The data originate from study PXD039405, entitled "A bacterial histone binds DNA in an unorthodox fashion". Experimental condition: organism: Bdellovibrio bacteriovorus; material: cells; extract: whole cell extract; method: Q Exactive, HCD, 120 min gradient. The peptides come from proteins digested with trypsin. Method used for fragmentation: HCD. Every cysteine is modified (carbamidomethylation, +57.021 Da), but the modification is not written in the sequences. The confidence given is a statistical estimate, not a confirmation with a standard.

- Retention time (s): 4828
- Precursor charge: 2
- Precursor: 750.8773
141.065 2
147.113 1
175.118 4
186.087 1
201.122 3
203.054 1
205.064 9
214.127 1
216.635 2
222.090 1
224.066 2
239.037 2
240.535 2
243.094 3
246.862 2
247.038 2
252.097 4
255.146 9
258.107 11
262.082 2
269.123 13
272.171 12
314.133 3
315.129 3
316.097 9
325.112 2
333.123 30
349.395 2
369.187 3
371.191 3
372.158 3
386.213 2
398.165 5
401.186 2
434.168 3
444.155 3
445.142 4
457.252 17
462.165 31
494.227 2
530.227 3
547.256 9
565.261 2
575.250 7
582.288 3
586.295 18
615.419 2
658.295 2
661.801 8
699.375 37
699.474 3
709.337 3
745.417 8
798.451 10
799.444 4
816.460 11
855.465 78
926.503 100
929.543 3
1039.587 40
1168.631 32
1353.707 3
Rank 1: M(ox)GQEIAGVIEANPR (confidence 99%)
Chemical formula: C62H105N19O22S | Theoretical neutral mass: 1499.7402 Da | Cleavages seen: 13 of 13 | Protein match: 4-hydroxy-tetrahydrodipicolinate reductase (dapB, Q6MRM8) | Protein positions: 15-28 | Protein's organism: Bdellovibrio bacteriovorus | Order taken from the database: none
Ions assigned:
- 926.503: y9
- 855.465: y8
- 1039.587: y10
- 699.375: y6
- 1168.631: y11
- 462.165: b4
- 333.123: b3
- 586.295: y5
- 457.252: y4
- 269.123: b3-CH4SO
- 272.171: y2
- 258.107: int(QE)
- 798.451: y7
- 255.146: y2-NH3
- 205.064: b2
- 316.097: b3-NH3
- 547.256: a5
- 575.250: b5
- 398.165: b4-CH4SO
- 445.142: b4-NH3
- 175.118: y1
- 434.168: a4
- 582.288: b6-CH4SO
- 1353.707: y13
- 444.155: b4-H2O
- 371.191: int(QEI)
- 369.187: y3-NH3
- 315.129: int(GQE)
- 386.213: y3
- 141.065: b2-CH4SO
- 186.087: int(GQ)